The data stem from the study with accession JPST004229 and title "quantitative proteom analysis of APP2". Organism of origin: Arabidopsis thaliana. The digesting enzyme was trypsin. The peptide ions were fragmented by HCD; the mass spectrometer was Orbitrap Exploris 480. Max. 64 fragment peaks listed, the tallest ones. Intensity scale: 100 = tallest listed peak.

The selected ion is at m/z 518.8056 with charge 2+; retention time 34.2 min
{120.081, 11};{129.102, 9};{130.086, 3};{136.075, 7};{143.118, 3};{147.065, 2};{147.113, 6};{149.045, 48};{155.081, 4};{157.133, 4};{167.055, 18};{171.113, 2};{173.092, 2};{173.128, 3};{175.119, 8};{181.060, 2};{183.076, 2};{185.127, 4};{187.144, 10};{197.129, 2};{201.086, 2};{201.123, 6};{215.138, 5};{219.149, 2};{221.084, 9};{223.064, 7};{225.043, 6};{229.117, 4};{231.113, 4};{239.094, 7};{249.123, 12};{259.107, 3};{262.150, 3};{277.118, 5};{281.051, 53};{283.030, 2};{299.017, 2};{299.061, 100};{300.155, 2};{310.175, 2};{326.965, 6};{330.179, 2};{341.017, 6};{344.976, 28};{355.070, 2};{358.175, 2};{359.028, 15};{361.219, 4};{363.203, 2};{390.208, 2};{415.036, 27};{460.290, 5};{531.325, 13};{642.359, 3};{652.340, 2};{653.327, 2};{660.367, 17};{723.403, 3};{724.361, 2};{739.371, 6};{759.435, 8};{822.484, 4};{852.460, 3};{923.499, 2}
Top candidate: TLVVQYSVK (fairly confident)
PTMs: none
Theoretical neutral mass: 1035.5964 Da
Precursor mass error: +0.2 ppm
Bond coverage: 3 of 8
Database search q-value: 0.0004
Precursor neutral mass: 1035.597 Da
Explained peaks:
187.14 a2
129.10 y1-H2O
136.08 immonium Y
147.11 y1
215.14 b2
822.48 y7
130.09 y1-NH3
723.40 y6
197.13 b2-H2O
Looks chimeric with: EFVEAVVSR (2+, m/z 518.28): y1 175.12, y2 262.15, b2 277.12, y3 361.22, y4 460.29, y5 531.33, y6 660.37, y7 759.44